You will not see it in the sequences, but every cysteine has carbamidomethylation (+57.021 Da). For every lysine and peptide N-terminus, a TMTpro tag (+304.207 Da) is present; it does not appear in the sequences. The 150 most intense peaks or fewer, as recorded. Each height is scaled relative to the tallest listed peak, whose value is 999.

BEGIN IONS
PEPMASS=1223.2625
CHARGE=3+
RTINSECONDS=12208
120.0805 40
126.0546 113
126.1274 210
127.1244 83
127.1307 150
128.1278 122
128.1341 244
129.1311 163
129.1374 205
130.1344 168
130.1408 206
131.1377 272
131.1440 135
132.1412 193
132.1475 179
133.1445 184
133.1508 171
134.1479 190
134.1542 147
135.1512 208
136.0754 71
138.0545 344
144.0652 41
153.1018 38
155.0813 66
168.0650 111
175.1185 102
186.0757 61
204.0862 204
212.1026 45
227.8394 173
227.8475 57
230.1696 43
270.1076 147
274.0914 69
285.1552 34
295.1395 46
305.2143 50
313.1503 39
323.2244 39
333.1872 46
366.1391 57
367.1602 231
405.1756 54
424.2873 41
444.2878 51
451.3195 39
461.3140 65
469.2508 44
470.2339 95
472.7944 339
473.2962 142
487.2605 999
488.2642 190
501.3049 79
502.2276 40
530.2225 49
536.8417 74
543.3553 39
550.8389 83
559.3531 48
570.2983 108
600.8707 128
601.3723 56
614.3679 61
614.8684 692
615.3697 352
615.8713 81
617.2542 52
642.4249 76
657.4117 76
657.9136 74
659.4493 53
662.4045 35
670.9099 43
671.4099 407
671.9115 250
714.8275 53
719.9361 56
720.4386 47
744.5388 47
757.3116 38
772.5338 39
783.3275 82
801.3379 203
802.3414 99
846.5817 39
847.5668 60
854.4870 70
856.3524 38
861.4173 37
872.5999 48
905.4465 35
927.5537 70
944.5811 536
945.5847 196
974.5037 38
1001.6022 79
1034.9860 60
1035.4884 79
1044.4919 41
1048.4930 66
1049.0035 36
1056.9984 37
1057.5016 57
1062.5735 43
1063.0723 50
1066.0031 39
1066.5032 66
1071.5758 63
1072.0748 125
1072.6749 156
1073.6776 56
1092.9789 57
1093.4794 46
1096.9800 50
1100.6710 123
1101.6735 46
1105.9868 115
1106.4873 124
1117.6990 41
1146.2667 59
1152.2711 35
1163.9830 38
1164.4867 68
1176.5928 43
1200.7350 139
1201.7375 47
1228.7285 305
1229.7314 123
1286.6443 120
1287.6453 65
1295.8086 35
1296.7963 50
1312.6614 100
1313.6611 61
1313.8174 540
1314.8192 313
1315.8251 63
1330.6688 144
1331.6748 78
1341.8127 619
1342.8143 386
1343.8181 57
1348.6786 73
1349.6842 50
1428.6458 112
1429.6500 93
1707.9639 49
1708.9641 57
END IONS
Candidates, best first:
#1 RVVLGDGVQLPPGDYSTT[+79.9663]PGGTLFSTT[+79.9663]PGGTR, 55%
#2 RVVLGDGVQLPPGDYS[+79.9663]TTPGGTLFSTT[+79.9663]PGGTR, 25%
#3 RVVLGDGVQLPPGDYST[+79.9663]TPGGTLFSTT[+79.9663]PGGTR, 10%
Same sequence; the site is what is uncertain.
Species: Homo sapiens
Observed mass: 3666.766 Da
Annotated peaks under the best match: 487.26 (y5), 614.87 (b9^2+), 1341.81 (b10), 1313.82 (a10), 944.58 (b6), 671.41 (b10^2+), 1342.81 (b10 isotope), 615.37 (b9^2+ isotope), 472.79 (b6^2+), 1314.82 (a10 isotope), 1228.73 (b9), 131.14 (reporter), 671.91 (b10^2+ isotope), 128.13 (reporter), 367.16 (internal-PPGD), 126.13 (reporter), 135.15 (reporter), 130.14 (reporter), 129.14 (reporter), 945.58 (b6 isotope), 132.14 (reporter), 134.15 (reporter), 488.26 (y5 isotope), 133.14 (reporter), 132.15 (reporter), 133.15 (reporter), 130.13 (reporter), 129.13 (reporter), 1072.67 (a8), 127.13 (reporter), 270.11 (internal-PGD), 134.15 (reporter), 1330.67 (y14-H3PO4), 473.30 (b6^2+ isotope), 1200.74 (a9), 131.14 (reporter), 1072.07 (b18-H3PO4^2+ isotope), 1229.73 (b9 isotope), 1100.67 (b8), 128.13 (reporter), 1428.65 (y14), 570.30 (y6-H3PO4), 175.12 (y1), 470.23 (y5-NH3), 1429.65 (y14 isotope), 127.12 (reporter), 550.84 (b8^2+), 615.87 (b9^2+ 2nd isotope), 501.30 (b7^2+), 1001.60 (b7), 1331.67 (y14-H3PO4 isotope), 642.42 (b3-NH3), 136.08 (immonium Y), 854.49 (b14^2+), 927.55 (b6-NH3), 1164.49 (y22^2+ isotope), 155.08 (internal-PG), 461.31 (b1), 1315.83 (a10 2nd isotope), 1071.58 (b18-H3PO4^2+), 1343.82 (b10 2nd isotope), 1708.96 (b14 isotope), 719.94 (b11^2+), 1073.68 (a8 isotope), 659.45 (b3), 714.83 (y14^2+), 617.25 (internal-PPGDYS), 305.21 (intact tag), 530.22 (internal-PPGDY), 1707.96 (b14), 720.44 (b11^2+ isotope), 1201.74 (a9 isotope), 744.54 (a4), 333.19 (y3), 1101.67 (b8 isotope), 212.10 (internal-PGG), 469.25 (y5-H2O), 1176.59 (y12-H3PO4), 120.08 (immonium F), 772.53 (b4), 313.15 (internal-PGGT), 543.36 (b2-NH3), 1163.98 (y22^2+), 856.35 (y8), 905.45 (y9-H3PO4), 662.40 (b10-H2O^2+), 285.16 (internal-GVQ)

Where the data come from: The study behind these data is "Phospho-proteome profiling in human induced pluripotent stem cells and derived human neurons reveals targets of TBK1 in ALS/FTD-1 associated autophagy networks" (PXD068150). Derived from Homo sapiens. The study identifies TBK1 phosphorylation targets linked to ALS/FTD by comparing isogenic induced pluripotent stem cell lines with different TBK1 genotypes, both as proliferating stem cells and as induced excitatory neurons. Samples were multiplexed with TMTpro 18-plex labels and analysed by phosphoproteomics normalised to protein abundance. Experimental condition: method: TMTpro 18-plex, Orbitrap HCD MS2. Digestion was done with trypsin. Fragmented by HCD.